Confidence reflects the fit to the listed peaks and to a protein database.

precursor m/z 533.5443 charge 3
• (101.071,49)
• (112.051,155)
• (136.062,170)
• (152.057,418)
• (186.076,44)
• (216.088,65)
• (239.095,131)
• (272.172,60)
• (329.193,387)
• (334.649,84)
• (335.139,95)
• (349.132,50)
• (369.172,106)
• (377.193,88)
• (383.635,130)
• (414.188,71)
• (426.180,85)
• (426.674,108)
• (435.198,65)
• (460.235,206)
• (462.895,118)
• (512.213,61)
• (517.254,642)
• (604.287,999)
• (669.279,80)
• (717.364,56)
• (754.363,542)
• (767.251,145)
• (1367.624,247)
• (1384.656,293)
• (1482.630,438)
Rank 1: QPS(+79.97)HQGS(+79.97)ISGMGPR
Match confidence: 90%
Mods: phosphorylation on S3 and phosphorylation on S7 | Chemical formula: C58H97N21O26P2S | Calculated mass: 1597.6110 Da | Precursor error: +0.1 ppm | Intensity explained: 39% | From protein: G-protein coupled receptors family 1 profile domain-containing protein (A0A913X7H3) | Residues: 374-387
Explained peaks: 101.071 [a1]; 272.172 [y2]; 329.193 [y3]; 460.235 [y4]; 517.254 [y5]; 604.287 [y6]; 717.364 [y7]

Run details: The sample material stems from Exaiptasia diaphana. Sample details: material: whole anemones; extract: TiO2 phosphopeptide enrichment after high pH fractionation. Digestion protease: trypsin. Processing: isotope clusters collapsed and converted to charge 1; other peaks left as measured.